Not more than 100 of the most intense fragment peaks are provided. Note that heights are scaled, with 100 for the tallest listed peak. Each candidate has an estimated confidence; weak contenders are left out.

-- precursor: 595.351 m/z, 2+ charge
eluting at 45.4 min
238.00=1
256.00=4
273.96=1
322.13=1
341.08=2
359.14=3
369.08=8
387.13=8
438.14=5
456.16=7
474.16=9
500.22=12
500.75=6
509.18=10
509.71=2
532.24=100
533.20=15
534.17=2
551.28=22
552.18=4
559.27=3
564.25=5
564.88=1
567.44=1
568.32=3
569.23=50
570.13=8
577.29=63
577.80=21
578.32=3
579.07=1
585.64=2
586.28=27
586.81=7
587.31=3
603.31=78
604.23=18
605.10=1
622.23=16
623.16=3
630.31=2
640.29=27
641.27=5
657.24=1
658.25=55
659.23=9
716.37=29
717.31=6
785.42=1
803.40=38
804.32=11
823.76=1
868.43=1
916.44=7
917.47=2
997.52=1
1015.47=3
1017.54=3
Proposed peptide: TFVLAPSSVLR
P(correct): 75%
Precursor neutral mass: 1188.687 Da
Annotation: 369.08 [y3-H2O], 387.13 [y3], 456.16 [y4-H2O], 474.16 [y4], 532.24 [b5], 533.20 [b5 M+1], 586.28 [p-H2O²⁺], 640.29 [y6-H2O], 658.25 [y6], 659.23 [y6 M+1], 716.37 [b7], 717.31 [b7 M+1], 803.40 [b8], 804.32 [b8 M+1], 1015.47 [b10]

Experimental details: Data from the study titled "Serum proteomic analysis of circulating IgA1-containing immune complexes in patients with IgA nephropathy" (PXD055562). organism=Homo sapiens. The study asks which serum proteins travel with IgA1 in circulating immune complexes in IgA nephropathy. Serum IgA1 from patients and healthy controls was purified and separated by size exclusion chromatography into three molecular forms: immune complexes, polymeric IgA1 and monomeric IgA1. Each form was proteolytically digested and its proteome profiled by LC-MS. Conditions of this sample: material: blood serum; extract: monomeric IgA1 fraction. The sample was digested using trypsin. MS/MS acquired on LTQ Orbitrap Velos. Low-resolution MS/MS; allow 0.5 m/z on fragment masses.